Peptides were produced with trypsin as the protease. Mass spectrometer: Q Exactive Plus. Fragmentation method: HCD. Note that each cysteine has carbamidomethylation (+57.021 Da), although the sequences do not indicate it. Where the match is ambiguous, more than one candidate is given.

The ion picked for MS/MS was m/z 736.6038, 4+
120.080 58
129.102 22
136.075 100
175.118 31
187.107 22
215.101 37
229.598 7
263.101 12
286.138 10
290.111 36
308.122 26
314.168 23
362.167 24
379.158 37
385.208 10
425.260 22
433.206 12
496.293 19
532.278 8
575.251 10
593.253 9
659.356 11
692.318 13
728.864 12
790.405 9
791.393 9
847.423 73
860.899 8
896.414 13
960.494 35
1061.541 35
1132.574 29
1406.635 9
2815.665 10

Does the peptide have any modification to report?
No reportable modification.

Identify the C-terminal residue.
Arginine, R.

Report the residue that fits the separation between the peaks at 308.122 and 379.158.
The spacing comes out at 71.036. That corresponds to alanine (A), residue mass 71.037.

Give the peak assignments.
| m/z | ion |
|---|---|
| 175.12 | y1 +R |
| 425.26 | y3 +HL |
| 496.29 | y4 +A |
| 659.36 | y5 +Y |
| 790.41 | y6 +M |
| 847.42 | y7 +G |
| 960.49 | y8 +L |
| 1061.54 | y9 +T |
| 1132.57 | y10 +A |
| 860.90 | y16 2+ |
| 896.41 | y17 2+ +A |
| 308.12 | b3 +GSY |
| 379.16 | b4 +A |
| 593.25 | b6 +VD |
| 692.32 | b7 +V |
| 791.39 | b8 +V |
| 290.11 | b3-H2O |
| 575.25 | b6-H2O |
| 187.11 | VD-CO internal |
| 215.10 | VD internal |
| 263.10 | FD internal |
| 286.14 | AVD internal |
| 314.17 | VDV internal |
| 362.17 | VFD internal |
| 385.21 | AVDV internal |
| 433.21 | FDVA internal |
| 120.08 | imm F |
| 136.08 | imm Y |

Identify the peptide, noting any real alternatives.
GSYAVDVVFDVANNSGSEATLGMYAHLR
Estimated confidence: 99%

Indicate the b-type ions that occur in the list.
b3, b4, b6, b7 and b8.

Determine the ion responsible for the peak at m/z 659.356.
The peak at m/z 659.356 belongs to y5, i.e. the last 5 residues (YAHLR), charge 1+.